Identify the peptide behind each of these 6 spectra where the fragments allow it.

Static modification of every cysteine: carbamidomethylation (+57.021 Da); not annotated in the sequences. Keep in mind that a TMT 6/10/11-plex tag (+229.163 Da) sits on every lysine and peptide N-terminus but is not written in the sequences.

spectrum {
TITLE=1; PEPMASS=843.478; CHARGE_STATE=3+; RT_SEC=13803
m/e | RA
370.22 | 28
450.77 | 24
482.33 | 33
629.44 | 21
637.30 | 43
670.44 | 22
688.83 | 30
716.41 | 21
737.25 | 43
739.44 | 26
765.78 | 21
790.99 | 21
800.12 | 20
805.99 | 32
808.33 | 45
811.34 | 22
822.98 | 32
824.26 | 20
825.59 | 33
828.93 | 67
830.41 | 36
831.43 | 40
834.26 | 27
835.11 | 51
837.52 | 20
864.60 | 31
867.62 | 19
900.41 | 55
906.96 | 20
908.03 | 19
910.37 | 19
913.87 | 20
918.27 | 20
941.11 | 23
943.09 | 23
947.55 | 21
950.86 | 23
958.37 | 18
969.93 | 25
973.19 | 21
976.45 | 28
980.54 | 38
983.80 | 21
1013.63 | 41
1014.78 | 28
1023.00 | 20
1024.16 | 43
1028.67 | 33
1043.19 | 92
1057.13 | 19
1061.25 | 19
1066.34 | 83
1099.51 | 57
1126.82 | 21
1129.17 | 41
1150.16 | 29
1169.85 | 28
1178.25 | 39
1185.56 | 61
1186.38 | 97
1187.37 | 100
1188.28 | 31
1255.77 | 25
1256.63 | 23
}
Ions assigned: {"482.33": "y4", "739.44": "y6 +TR", "370.22": "y6++", "637.30": "y10++", "906.96": "y15++", "950.86": "y16++ +S", "1043.19": "y18++ +GQ", "1099.51": "y19++ +I", "629.44": "b4", "716.41": "b5 +S", "900.41": "b7 +LA", "1013.63": "b8 +I", "1126.82": "b9 +L", "1255.77": "b10 +E", "831.43": "b13++ +YLE", "1024.16": "b16++ +ETR", "1129.17": "b18++ +PI", "837.52": "p-H2O+++", "1256.63": "b10 13C"}
Interpretation: TIGQSLAILEYLEETRPIPR
Chance of being right: 0.99
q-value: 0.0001

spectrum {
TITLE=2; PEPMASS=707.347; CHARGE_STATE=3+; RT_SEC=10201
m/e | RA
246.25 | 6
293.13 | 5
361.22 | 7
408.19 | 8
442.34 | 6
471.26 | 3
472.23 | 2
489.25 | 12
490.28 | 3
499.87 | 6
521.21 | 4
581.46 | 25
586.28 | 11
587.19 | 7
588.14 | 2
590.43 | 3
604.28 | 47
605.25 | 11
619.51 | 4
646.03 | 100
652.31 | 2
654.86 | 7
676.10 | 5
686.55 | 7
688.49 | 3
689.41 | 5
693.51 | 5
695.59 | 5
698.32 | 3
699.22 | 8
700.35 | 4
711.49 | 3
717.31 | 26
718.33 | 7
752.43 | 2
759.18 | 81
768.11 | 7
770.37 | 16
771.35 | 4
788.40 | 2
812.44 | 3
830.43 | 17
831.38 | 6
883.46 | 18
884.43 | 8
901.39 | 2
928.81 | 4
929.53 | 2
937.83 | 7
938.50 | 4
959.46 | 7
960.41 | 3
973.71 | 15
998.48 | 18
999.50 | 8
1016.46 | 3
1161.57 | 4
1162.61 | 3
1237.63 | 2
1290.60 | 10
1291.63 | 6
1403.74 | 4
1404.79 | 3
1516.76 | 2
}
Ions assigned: {"246.25": "y2 +AR", "361.22": "y3 +D", "489.25": "y4 +Q", "604.28": "y5 +D", "717.31": "y6 +I", "830.43": "y7 +L", "959.46": "y8 +E", "1237.63": "y10 +DY", "619.51": "y10++", "788.40": "y14++", "770.37": "b6", "883.46": "b7 +I", "998.48": "b8 +D", "499.87": "b8++", "1161.57": "b9 +Y", "581.46": "b9++", "1290.60": "b10 +E", "646.03": "b10++", "1403.74": "b11 +L", "1516.76": "b12 +I", "759.18": "b12++", "973.71": "b16++", "586.28": "y5-H2O", "812.44": "y7-H2O", "901.39": "y16-H2O++", "752.43": "b6-H2O", "490.28": "y4 13C", "605.25": "y5 13C", "718.33": "y6 13C", "771.35": "b6 13C", "831.38": "y7 13C", "884.43": "b7 13C", "960.41": "y8 13C", "999.50": "b8 13C", "1162.61": "b9 13C", "1291.63": "b10 13C", "1404.79": "b11 13C"}
Interpretation: AEDGS[-18.0106]VIDYELIDQDAR
Chance of being right: 0.45
Not ruled out: AED[-18.0106]GSVIDYELIDQDAR (confidence 0.20); AE[-18.0106]DGSVIDYELIDQDAR (confidence 0.05)
These differ only in where the modification sits.

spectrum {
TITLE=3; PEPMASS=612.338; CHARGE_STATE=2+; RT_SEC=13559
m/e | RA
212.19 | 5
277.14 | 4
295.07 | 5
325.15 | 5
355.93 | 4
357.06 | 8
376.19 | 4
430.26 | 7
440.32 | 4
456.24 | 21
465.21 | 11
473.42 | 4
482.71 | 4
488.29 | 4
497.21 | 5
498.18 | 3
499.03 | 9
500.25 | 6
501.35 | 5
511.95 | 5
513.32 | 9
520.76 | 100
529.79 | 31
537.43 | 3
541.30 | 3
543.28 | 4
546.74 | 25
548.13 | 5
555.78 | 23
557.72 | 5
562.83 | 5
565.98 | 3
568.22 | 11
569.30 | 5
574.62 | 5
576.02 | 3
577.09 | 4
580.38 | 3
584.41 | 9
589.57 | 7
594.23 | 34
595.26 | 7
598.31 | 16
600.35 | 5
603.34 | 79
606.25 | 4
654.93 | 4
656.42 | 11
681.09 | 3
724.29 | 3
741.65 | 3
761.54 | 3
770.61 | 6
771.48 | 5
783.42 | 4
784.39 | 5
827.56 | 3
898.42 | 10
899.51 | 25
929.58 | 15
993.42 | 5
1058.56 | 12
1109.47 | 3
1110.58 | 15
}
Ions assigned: {"295.07": "y2 +EF", "568.22": "y5 +DGT", "430.26": "b2 +VT", "543.28": "b3 +L", "656.42": "b4 +L", "771.48": "b5 +D", "929.58": "b7 +GT", "1058.56": "b8 +E", "277.14": "y2-H2O", "603.34": "p-H2O++", "569.30": "y5 13C"}
Interpretation: VTLLDGTEF
Chance of being right: 0.85
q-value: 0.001

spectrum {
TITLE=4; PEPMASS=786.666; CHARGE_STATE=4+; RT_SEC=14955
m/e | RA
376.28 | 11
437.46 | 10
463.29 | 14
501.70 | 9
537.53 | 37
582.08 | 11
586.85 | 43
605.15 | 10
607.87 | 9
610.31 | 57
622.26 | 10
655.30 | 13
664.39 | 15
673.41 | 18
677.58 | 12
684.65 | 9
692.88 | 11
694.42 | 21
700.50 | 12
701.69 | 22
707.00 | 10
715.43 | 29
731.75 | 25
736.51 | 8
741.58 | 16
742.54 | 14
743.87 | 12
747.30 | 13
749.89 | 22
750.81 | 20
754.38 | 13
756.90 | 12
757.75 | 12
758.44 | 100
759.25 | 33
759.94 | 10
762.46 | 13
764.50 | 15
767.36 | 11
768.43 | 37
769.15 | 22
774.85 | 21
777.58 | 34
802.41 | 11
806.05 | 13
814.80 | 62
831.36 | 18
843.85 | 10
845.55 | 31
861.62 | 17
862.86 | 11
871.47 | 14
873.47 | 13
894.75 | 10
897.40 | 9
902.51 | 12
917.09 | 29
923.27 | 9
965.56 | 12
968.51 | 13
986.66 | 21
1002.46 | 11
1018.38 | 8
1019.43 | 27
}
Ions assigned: {"376.28": "y1 +K", "463.29": "y2 +S", "610.31": "y3 +F", "814.80": "y13++", "986.66": "y16++ +DDI", "802.41": "b5", "873.47": "b6 +A", "1002.46": "b7 +E", "537.53": "b8++ +A", "586.85": "b9++ +V", "758.44": "b12++ +DDI", "965.56": "b16++", "871.47": "y14++ or b14-H2O++"}
Interpretation: QFLLAAEAVDDIPFGITSN[+0.9840]SDVFSK
Chance of being right: 0.90
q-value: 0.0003

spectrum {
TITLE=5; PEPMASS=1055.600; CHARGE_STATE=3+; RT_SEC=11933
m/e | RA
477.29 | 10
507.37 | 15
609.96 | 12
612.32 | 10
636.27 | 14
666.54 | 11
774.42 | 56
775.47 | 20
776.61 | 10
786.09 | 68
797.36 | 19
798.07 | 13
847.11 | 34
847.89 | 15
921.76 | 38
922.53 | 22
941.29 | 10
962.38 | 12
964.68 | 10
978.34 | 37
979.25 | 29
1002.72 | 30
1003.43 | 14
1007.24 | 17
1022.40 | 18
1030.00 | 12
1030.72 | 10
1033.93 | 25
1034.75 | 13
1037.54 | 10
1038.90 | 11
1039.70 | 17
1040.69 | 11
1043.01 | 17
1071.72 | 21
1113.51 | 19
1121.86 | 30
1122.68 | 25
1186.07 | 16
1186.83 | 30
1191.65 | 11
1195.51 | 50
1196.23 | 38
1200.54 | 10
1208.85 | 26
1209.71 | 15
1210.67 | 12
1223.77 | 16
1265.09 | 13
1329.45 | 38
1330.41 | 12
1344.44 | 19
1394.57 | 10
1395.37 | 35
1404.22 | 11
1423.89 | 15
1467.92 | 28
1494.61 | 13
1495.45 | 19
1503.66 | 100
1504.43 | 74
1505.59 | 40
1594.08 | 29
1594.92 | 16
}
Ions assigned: {"507.37": "y2 +MK", "636.27": "y3 +E", "1223.77": "y6 +TKE", "1423.89": "y8 +SL", "786.09": "y9++ +F", "1037.54": "y13++", "941.29": "y17+++", "609.96": "b6++", "666.54": "b7++ +I", "1594.08": "b9 +FD", "797.36": "b9++", "1265.09": "b15++", "1329.45": "b16++ +E", "1594.92": "b9 13C"}
Interpretation: IKENFQIFDFSLTKEEMK selected as M+1
Chance of being right: 0.99
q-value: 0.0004

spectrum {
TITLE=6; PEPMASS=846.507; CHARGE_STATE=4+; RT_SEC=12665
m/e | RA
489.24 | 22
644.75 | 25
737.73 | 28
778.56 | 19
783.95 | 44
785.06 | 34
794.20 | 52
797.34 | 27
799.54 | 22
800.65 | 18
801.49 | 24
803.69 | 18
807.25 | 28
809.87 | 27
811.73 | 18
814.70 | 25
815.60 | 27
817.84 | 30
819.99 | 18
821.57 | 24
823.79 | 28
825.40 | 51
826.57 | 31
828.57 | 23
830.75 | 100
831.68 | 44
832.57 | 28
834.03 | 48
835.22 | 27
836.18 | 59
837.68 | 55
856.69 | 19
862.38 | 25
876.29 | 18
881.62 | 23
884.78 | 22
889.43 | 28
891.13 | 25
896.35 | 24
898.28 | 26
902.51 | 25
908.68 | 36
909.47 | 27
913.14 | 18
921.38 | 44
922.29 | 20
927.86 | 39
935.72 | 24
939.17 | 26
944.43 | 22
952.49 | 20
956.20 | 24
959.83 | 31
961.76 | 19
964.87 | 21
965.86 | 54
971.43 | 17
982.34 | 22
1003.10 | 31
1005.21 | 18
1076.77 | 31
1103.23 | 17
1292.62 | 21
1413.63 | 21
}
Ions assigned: {"489.24": "y2 +LK", "902.51": "y6", "794.20": "y12++", "908.68": "y14++ +TQ", "1103.23": "y17++ +NQF", "797.34": "y19+++ +AI", "1292.62": "y21++ +PP", "799.54": "b3 +LKV", "783.95": "b10++", "927.86": "b21+++", "1003.10": "b23+++ +LL"}
Interpretation: LKVPPAINQFTQALDRQTATQLLK selected as M+1
Chance of being right: 0.90

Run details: The sample analysed here came from Rattus norvegicus. Experimental condition: strain: Han Wistar (RjHan:WI); time: 12 weeks on diet; diet: CDAA and CSAA animals mixed in one TMT plex. enzyme=trypsin. Instrument used: Orbitrap Fusion Lumos. Fragmentation used: CID. Low-resolution MS/MS; allow 0.5 m/z on fragment masses.